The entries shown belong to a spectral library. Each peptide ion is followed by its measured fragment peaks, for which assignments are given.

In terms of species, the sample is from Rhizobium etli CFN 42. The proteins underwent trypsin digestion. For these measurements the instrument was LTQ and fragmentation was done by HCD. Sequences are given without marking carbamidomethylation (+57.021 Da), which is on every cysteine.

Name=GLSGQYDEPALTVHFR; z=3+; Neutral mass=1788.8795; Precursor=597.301
110.07,1105 "imm. H"
120.08,1066 "imm. F"
129.11,2375
136.08,1561 "imm. Y"
141.10,610 "int PA-CO"
143.12,9252 "a(2)"
145.06,864 "int SG"
162.09,699
169.10,689 "int PA"
171.11,2995 "b(2)"
175.12,2453 "y(1)"
178.27,3244
186.09,1329 "int GQ"
187.14,1071
245.08,894 "int DE"
258.15,861 "b(3)"
259.22,1157
273.12,1780 "int SGQ"
279.10,1274 "int YD"
287.22,711
297.16,649 "b(4)-H2O"
304.16,646
306.19,496
318.15,561
322.19,1346 "y(2)"
336.16,527
371.16,853
390.13,493 "int YDE-H2O"
408.14,665 "int YDE"
416.26,497
449.19,683
459.25,2751 "y(3)"
470.77,4824 "y(8)++"
526.29,1512 "y(9)-H2O++"
531.26,665
535.29,545 "y(9)++"
543.59,909
558.32,1720 "y(4)"
577.32,1229
588.81,511
592.81,727 "y(10)++"
649.31,596
659.36,4831 "y(5)"
666.32,594
674.34,1969 "y(11)++"
703.35,857
729.86,979 "y(12)-NH3++"
759.89,653
766.88,676 "y(13)++"
772.45,2312 "y(6)"
779.41,950
810.40,1778 "y(14)++"
813.35,527
833.43,794
843.49,1340 "y(7)"
865.41,619
905.47,532
908.45,2110
940.54,9999 "y(8)"
964.47,716
1021.53,612
1069.58,1937 "y(9)"
1184.61,2041 "y(10)"
1347.68,1341 "y(11)"
Match confidence: very strong

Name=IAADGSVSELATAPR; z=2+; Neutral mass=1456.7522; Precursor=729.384
110.07,451
129.11,1427
136.08,925
157.13,3069 "a(2)"
175.12,2189 "y(1)"
178.26,997
178.27,730
185.13,4697 "b(2)"
185.17,1214
187.07,398 "int AD"
213.16,498
237.12,414
244.09,453 "int ADG"
247.11,688
256.17,1026 "b(3)"
258.11,506 "int AAD"
265.12,415
272.17,1705 "y(2)"
313.11,628
315.13,529 "int AADG"
343.21,1658 "y(3)"
360.19,1787
371.19,821 "b(4)"
384.15,632
412.18,454
426.20,450
442.23,422
444.26,1624 "y(4)"
471.26,529
483.22,602
489.24,927
497.24,466 "b(6)-H2O"
515.29,2303 "y(5)"
596.31,393 "b(7)-H2O"
602.33,758
612.32,441
628.38,2281 "y(6)"
683.36,1170
712.40,789
715.41,731
757.42,2167 "y(7)"
796.44,610
826.44,405 "y(8)-H2O"
844.45,9999 "y(8)"
872.51,484
876.43,487
897.39,480
910.49,1367
943.52,4170 "y(9)"
945.56,953
981.52,2796
1030.55,2029 "y(10)"
1060.59,990
1069.56,455 "y(11)-H2O"
1080.59,1087
1087.58,4363 "y(11)"
1161.57,695
1193.67,453
1202.60,4552 "y(12)"
1245.67,1042
1255.63,393 "y(13)-H2O"
1256.64,445 "y(13)-H2O M+1"
1273.64,4315 "y(13)"
1344.68,1327 "y(14)"
Match confidence: very strong

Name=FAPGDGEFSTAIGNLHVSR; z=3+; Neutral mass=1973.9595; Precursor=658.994
110.07,768 "imm. H"
120.08,3569 "imm. F"
129.11,1728
143.12,970
155.08,708 "int PG"
157.13,885
175.12,1498 "y(1)"
178.26,1297
191.12,2654 "a(2)"
219.11,1238 "b(2)"
249.64,903 "y(4)++"
262.15,1038 "y(2)"
268.17,799
270.11,1573 "int PGD"
361.22,1412 "y(3)"
375.20,676
391.72,942 "y(7)++"
394.71,1030
415.20,1116
422.68,803
448.26,907 "y(8)++"
451.25,742
456.17,1581 "int PGDGE"
498.28,2424 "y(4)"
577.26,1526
577.82,691 "y(11)++"
580.29,764
580.62,1957
586.29,9999 "y(17)+++"
595.29,671
603.24,801 "int PGDGEF"
611.36,802 "y(5)"
651.35,1042 "y(12)++"
676.40,1269
682.32,1107
689.35,1822
692.38,792
725.41,987 "y(6)"
773.30,1034
777.38,3127
782.43,6713 "y(7)"
788.42,2158
801.90,704 "y(15)++"
805.47,675
830.41,1651 "y(16)++"
844.35,797
862.36,1653
866.44,691
878.94,4213 "y(17)++"
895.51,2568 "y(8)"
902.33,1544
904.51,856
905.43,1412
934.47,948
966.55,1410 "y(9)"
996.52,912
1006.48,2164
1033.55,776
1059.51,882
1067.60,1088 "y(10)"
1077.52,1284
1148.58,1345
1154.63,1247 "y(11)"
1301.70,637 "y(12)"
Match confidence: very strong

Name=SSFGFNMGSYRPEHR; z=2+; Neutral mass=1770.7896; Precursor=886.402
110.07,865 "imm. H"
112.09,331 "imm. R-NH3"
120.08,2306 "imm. F"
129.11,2224
148.94,361
148.95,305
157.11,306 "y(1)-H2O"
158.09,311 "y(1)-NH3"
173.13,441
175.12,9999 "y(1)"
178.26,1452
178.27,3130
205.10,314 "int FG"
225.10,316
276.17,432
294.17,300 "y(2)-H2O"
304.13,675 "b(3)-H2O"
312.18,9754 "y(2)"
361.15,363 "b(4)-H2O"
379.16,1368 "b(4)"
414.24,1327
471.23,584
494.19,369
498.24,297
538.27,4014 "y(4)"
605.29,423
634.34,308
725.84,837 "y(12)++"
761.35,301
779.42,777
790.86,297 "y(13)-NH3++"
799.37,1035 "y(13)++"
854.40,425
856.39,1011
868.40,817
868.89,800
870.48,880
871.40,1416
877.39,2862 "precursor-H2O++"
877.89,6070 "precursor-NH3++"
927.44,351 "y(7)-NH3"
941.46,437
952.55,419
984.47,2719 "y(8)-NH3"
1001.50,299 "y(8)"
1061.07,307
1072.50,680
1094.48,305
1110.63,805
1115.51,1453 "y(9)-NH3"
1115.64,333
1186.54,299
1193.54,426
1229.55,2009 "y(10)-NH3"
1234.53,1667 "b(11)"
1238.69,397
1250.67,384
1432.63,1295 "a(13)"
1433.64,2190 "y(12)-NH3"
1460.63,4962 "b(13)"
1498.74,296
1570.70,321
1597.69,3630 "b(14)"
1615.70,763
Match confidence: very strong